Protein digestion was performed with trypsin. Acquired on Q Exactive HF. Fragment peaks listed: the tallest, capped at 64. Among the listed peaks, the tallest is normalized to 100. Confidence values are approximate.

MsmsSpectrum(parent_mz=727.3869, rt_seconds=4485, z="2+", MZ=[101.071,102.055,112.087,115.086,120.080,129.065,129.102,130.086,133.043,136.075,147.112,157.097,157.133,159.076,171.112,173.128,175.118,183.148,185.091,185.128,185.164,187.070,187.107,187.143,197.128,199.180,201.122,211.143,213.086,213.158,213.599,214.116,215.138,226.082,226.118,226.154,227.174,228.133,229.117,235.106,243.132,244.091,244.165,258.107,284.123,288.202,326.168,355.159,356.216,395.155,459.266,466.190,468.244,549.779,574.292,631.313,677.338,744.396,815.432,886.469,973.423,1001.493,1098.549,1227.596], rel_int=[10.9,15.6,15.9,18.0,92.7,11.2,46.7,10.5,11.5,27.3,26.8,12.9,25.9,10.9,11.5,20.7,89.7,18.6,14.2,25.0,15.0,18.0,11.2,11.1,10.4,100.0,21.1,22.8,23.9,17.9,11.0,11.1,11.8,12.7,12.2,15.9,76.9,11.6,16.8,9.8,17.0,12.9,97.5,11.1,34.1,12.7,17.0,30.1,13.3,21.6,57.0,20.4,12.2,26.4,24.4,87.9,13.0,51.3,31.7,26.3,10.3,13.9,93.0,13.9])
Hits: {"LLEPDAALGN(deam)GGLGR": "firm"}
Chemical formula: C62H104N18O22 | Calculated mass: 1452.7573 Da | Residues whose order the peaks leave open: G11-G14
Ions assigned: 175.118 = y1, 459.266 = y5, 574.292 = y6, 631.313 = y7, 744.396 = y8, 815.432 = y9, 886.469 = y10, 1001.493 = y11, 1098.549 = y12, 549.779 = y12 2+, 1227.596 = y13, 227.174 = b2, 356.216 = b3, 199.180 = a2, 157.133 = int AL-CO, 159.076 = int DA-CO, 171.112 = int LG, 185.091 = int PD-CO, 185.128 = int AL, 187.070 = int DA, 213.086 = int PD, 215.138 = int LE-CO, 228.133 = int GGL, 243.132 = int LE, 258.107 = int DAA, 284.123 = int PDA, 355.159 = int PDAA, 468.244 = int PDAAL, 102.055 = immonium E, 112.087 = immonium R-NH3